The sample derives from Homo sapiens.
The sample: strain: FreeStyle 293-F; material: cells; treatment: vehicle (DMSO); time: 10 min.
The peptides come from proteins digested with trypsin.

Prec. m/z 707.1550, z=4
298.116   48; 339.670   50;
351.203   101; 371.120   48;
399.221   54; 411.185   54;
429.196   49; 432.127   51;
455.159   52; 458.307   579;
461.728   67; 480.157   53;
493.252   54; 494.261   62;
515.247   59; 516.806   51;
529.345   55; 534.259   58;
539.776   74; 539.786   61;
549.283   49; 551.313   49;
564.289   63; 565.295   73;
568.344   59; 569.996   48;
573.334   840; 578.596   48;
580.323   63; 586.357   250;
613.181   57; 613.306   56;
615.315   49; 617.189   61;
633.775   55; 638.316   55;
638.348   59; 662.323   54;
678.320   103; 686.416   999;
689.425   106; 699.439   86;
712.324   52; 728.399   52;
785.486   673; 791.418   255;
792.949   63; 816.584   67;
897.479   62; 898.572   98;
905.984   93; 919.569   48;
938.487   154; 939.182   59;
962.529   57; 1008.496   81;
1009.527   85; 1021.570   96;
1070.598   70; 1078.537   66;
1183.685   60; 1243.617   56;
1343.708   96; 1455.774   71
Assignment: [+57.0215]-NAIHANLFASFVLKASSVLVIDGLLR (50%); or NAIH[+57.0215]ANLFASFVLKASSVLVIDGLLR (15%)
Localization is not certain.
Precursor neutral mass: 2824.591 Da
Fragment ions for the leading candidate:
- y6, 686.416
- y5, 573.334
- y7, 785.486
- y4, 458.307
- b7, 791.418
- y11^2, 586.357
- b8, 938.487
- y8, 898.572
- b17-H2O^2, 905.984
- b9, 1009.527
- b10-H2O^2, 539.776
- b13, 1455.774
- b20^2, 1070.598
- b10-H2O, 1078.537
- b5, 564.289
- b11, 1243.617
- b11-H2O^2, 613.306
- b4, 493.252
- IDGL internal, 399.221
- b13^2, 728.399
- b6^2, 339.670